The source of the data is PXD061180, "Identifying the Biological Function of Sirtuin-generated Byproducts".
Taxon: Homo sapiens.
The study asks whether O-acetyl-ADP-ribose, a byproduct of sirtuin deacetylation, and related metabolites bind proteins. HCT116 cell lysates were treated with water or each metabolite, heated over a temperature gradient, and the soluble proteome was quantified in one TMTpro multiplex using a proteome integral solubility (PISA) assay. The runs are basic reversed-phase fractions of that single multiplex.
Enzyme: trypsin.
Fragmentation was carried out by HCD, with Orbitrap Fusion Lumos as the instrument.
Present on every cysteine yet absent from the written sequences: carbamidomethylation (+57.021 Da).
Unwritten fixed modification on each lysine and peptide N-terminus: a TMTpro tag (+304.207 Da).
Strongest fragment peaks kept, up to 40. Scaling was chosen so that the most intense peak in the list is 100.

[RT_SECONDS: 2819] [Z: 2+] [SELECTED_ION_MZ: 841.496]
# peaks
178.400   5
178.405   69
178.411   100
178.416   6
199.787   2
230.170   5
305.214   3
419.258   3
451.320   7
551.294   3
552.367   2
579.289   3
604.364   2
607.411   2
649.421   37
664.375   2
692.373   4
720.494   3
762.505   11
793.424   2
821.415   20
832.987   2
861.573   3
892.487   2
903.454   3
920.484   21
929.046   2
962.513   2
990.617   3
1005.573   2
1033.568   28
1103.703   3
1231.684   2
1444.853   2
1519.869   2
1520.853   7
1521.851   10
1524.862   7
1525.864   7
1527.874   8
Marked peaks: 451.32 (y(1)); 552.37 (y(2)); 649.42 (y(3)); 762.51 (y(4)); 861.57 (y(5)); 990.62 (y(6)); 1103.70 (y(7)); 419.26 (b(1)); 579.29 (b(2)); 692.37 (b(3)); 821.42 (b(4)); 920.48 (b(5)); 1033.57 (b(6)); 903.45 (b(5)-NH3); 551.29 (a(2)); 664.38 (a(3)); 793.42 (a(4)); 892.49 (a(5)); 1005.57 (a(6)); 832.99 (prec-NH3²⁺); 305.21 (cleaved tag)
Best candidate: NCLEVLPTK
How sure: 99%
Mods: only the fixed ones
Formula: C62[13C]14H130N14[15N]4O21S
Calculated mass: 1680.9730 Da
Share of listed intensity explained: 40%
Backbone bonds with an ion: 8 of 8
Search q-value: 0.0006
Precursor neutral mass: 1680.977 Da
Order not fixed by the main ion series: none